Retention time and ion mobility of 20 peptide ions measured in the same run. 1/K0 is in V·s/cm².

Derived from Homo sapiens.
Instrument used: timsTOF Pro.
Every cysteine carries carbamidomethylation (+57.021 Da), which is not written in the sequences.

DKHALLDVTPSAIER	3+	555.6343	49.0	0.867
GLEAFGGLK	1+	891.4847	50.1	1.199
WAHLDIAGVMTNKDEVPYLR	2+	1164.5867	74.6	1.300
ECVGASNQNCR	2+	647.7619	9.3	0.897
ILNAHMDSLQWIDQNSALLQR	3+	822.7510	79.3	0.959
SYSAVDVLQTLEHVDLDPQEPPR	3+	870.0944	95.3	0.962
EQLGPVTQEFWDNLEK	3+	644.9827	83.3	0.859
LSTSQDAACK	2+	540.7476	14.3	0.856
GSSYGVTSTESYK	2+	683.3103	30.0	0.979
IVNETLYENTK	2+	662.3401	35.8	0.972
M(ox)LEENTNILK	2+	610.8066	39.9	0.934
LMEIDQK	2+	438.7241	30.2	0.796
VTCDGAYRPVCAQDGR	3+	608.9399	26.6	0.850
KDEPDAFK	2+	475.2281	14.4	0.810
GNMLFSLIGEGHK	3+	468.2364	68.1	0.773
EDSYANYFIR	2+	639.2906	58.5	0.954
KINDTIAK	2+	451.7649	10.5	0.805
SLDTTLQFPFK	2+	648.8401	75.9	0.952
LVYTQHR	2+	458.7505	9.9	0.825
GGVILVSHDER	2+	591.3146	27.9	0.945